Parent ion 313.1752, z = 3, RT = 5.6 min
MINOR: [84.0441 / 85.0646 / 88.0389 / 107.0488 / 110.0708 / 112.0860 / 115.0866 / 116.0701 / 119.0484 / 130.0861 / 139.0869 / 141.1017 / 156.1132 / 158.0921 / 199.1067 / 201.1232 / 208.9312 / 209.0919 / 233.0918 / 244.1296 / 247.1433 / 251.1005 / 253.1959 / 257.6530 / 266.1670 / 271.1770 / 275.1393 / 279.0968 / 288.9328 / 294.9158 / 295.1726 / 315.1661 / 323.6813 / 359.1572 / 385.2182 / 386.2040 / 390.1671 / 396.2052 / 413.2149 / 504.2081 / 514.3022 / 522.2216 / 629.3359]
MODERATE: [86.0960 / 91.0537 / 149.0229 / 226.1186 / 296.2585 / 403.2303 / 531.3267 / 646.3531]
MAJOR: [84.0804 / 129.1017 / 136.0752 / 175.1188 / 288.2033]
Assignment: KYDKDLR
Confidence: very strong, 99%
Modified residues: none
Molecular formula: C41H68N12O13
Calculated monoisotopic mass: 936.5029 Da
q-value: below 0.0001
Species: Toxoplasma gondii
Measured neutral mass: 936.504 Da
Residues the ladder does not order: K1-Y2
Ion assignments:
84.0804  imm(K-NH3)
86.0960  imm(L/I)
88.0389  imm(D)
112.0860  imm(R-NH3)
136.0752  imm(Y)
158.0921  y1-NH3
175.1188  y1
244.1296  internal-DK
257.6530  y4-NH3++
266.1670  y4++
271.1770  y2-NH3
275.1393  b2-NH3
279.0968  internal-YD
288.2033  y2
315.1661  y5-NH3++
323.6813  y5++
359.1572  internal-DKD
385.2182  y3-H2O
386.2040  y3-NH3
390.1671  b3-NH3
396.2052  y6-H2O++
403.2303  y3
514.3022  y4-NH3
522.2216  internal-YDKD
531.3267  y4
646.3531  y5

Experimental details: Source organism: Toxoplasma gondii ME49. Digestion of the proteins employed trypsin. The measurements were made on Orbitrap Eclipse.